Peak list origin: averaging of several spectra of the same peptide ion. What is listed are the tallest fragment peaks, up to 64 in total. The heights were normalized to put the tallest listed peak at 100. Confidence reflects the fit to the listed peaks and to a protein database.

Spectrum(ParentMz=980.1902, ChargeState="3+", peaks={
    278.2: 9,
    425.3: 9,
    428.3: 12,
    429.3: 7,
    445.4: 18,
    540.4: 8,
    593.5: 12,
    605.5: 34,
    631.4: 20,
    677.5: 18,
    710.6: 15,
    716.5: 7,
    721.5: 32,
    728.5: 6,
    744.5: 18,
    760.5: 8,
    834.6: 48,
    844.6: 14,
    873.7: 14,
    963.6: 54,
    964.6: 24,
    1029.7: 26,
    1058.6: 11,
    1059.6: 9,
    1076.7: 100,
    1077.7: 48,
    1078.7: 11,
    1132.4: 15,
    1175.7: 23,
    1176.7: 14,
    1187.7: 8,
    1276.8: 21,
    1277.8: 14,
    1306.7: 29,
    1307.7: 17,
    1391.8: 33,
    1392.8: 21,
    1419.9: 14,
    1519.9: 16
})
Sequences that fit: {"KISYIAPAGQYNLQDTVLELEFQGIK": "99%"}
Theoretical neutral mass: 2937.5488 Da
Intensity explained: 82%
Backbone bonds with an ion: 14 of 25
From protein: V-type proton ATPase catalytic subunit A (P49087)
Position in protein: 115-140
Peak labels: y4-NH3 (428.3) | y4 (445.4) | b5 (605.5) | b13²⁺ (710.6) | y6 (721.5) | y13²⁺ (760.5) | y7 (834.6) | b8 (844.6) | a9 or b16-H2O²⁺ (873.7) | y8 (963.6) | y8+i (964.6) | b10 (1029.7) | y9-H2O (1058.6) | y9 (1076.7) | y9+i (1077.7) | y20²⁺ (1132.4) | y10 (1175.7) | y10+i (1176.7) | y11 (1276.8) | y11+i (1277.8) | b12 (1306.7) | b12+i (1307.7) | y12 (1391.8) | y12+i (1392.8) | b13 (1419.9) | y13 (1519.9)

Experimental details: Source species: Zea mays. Fragmentation technique: HCD. Fragment masses are of low resolution, good to about 0.5 m/z.